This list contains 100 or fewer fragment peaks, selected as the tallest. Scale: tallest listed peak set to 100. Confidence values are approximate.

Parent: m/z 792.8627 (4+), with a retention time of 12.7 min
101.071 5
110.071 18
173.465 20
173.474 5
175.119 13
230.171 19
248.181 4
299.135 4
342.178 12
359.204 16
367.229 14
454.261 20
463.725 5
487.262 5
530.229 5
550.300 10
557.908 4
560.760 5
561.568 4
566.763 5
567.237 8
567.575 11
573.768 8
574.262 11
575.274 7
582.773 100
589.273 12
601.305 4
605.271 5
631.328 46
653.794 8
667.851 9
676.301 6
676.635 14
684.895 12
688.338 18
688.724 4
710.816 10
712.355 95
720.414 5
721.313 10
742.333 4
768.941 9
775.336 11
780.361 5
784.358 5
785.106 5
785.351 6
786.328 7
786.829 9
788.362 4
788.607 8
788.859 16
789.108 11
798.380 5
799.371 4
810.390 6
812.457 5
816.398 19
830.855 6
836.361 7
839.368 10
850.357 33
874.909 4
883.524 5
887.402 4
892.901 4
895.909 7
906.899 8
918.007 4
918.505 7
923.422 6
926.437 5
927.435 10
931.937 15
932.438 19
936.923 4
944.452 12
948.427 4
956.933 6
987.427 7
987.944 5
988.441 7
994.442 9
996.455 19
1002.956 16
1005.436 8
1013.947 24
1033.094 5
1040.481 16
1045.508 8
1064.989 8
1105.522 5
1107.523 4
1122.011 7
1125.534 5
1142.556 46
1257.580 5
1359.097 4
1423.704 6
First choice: no peptide assigned
Precursor neutral mass: 3167.422 Da

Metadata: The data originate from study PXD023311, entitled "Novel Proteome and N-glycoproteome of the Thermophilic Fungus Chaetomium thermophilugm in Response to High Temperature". Taxon: Thermochaetoides thermophila. Recorded for this sample: strain: CGMCC 3.17990; material: mycelium; medium: CCM medium; time: 3 days growth; temperature: 30, 50 and 55 °C mixed in one TMT set; fraction: 4. The enzyme used for digestion was trypsin. Note that the data were acquired on Q Exactive Plus with HCD fragmentation.